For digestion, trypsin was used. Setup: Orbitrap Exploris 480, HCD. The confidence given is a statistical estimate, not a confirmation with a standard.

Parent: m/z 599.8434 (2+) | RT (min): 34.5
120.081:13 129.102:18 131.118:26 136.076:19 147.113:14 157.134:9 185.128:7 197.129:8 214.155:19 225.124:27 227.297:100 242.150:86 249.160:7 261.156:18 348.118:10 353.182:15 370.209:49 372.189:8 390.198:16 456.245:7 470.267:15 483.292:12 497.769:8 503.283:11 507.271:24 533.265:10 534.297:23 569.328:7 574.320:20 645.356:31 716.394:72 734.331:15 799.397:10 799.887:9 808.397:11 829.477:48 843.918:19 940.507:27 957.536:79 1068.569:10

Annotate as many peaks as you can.
b2 = 242.15; y9 = 957.54; y7 = 716.39; b3 = 370.21; y8 = 829.48; y6 = 645.36; y9-NH3 = 940.51; b2-NH3 = 225.12; y10-H2O²⁺ = 534.30; y5 = 574.32; a2 = 214.16; y2 = 261.16; y1-H2O = 129.10; y3 = 390.20; b3-NH3 = 353.18; y9-H2O²⁺ = 470.27; y1 = 147.11; b4 = 483.29; y4 = 503.28; y10-NH3 = 1068.57; int. IA-CO = 157.13; y3-H2O = 372.19; int. IA = 185.13

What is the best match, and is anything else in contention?
LQQIAAALENK (confidence 99%)

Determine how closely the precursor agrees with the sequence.
Calculation gives m/z 599.8431, hence an error of +0.4 ppm.